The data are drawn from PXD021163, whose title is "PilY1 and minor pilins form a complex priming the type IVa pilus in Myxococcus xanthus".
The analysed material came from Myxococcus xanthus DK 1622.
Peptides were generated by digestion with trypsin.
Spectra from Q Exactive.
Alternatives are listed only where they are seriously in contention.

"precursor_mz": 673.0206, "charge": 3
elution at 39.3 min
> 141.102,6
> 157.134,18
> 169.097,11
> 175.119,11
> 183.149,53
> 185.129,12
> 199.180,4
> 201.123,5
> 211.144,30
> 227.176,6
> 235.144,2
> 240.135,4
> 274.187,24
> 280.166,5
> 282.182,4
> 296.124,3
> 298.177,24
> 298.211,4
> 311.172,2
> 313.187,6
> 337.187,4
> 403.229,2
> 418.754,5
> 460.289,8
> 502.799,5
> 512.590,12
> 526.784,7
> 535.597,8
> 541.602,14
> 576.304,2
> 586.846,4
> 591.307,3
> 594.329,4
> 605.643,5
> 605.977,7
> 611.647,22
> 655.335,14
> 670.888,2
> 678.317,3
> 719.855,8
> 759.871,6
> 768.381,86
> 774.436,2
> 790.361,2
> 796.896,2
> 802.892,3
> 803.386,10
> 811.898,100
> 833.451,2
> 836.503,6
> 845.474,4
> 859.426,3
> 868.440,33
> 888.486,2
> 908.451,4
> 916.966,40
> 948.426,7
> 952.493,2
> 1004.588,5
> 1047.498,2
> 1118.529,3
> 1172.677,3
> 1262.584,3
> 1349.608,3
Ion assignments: 175.119 -> y1; 274.187 -> y2; 403.229 -> y3; 526.784 -> y8^2; 591.307 -> y9^2; 655.335 -> y10^2; 719.855 -> y11^2; 768.381 -> y12^2; 811.898 -> y13^2; 868.440 -> y14^2; 916.966 -> y15^2; 611.647 -> y15^3; 952.493 -> y16^2; 185.129 -> b2; 282.182 -> b3; 759.871 -> y12-17^2; 802.892 -> y13-18^2; 803.386 -> y13-17^2; 859.426 -> y14-18^2; 908.451 -> y15-17^2; 157.134 -> a2; 141.102 -> internal-AP-28; 169.097 -> internal-AP; 183.149 -> internal-PL-28; 201.123 -> internal-LS; 211.144 -> internal-PL; 280.166 -> internal-PLS-18; 298.177 -> internal-PLS
Sequence: LAPLSPEQEHNLREEVR [0.99]
Mods: none
Elemental formula: C86H141N27O29
Calculated monoisotopic mass: 2016.0389 Da
Mass error: +0.6 ppm
Explained intensity: 77%
Backbone bonds with an ion: 12 of 16
Protein match: D-lysine 5,6-aminomutase, alpha subunit (kamD, Q1D462)
Location: 105-121
Species: Myxococcus xanthus
Precursor neutral mass: 2016.040 Da